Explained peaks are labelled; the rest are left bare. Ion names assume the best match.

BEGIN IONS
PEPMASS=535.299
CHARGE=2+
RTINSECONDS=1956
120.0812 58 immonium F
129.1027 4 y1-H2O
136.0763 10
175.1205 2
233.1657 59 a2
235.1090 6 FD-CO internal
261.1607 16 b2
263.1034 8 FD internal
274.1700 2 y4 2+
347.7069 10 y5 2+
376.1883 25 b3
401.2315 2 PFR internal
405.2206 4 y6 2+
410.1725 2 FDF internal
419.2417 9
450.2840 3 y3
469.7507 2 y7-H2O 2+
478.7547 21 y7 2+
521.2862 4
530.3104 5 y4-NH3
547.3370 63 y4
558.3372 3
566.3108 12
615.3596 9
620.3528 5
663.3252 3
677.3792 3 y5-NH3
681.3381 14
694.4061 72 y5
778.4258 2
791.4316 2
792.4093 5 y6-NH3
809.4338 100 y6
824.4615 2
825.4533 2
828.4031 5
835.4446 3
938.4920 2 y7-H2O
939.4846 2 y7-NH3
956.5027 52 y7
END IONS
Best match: IFDFPFRK (prob. 99%)
Theoretical neutral mass: 1068.5757 Da; Intensity explained: 86%; Backbone bonds with an ion: 5 of 7; Specificity: one end was not made by the enzyme

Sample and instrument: Taxonomy: Desulfofundulus sp. TPOSR. Experimental condition: strain: TPOSR (DSM 110707); genome: GCF_011393055.1; material: cells; treatment: lactate (20 mM) as electron donor; time: mid-exponential phase. Enzyme used for proteolysis: trypsin. Peptides were fragmented with HCD and the spectra were recorded on Orbitrap Exploris 480.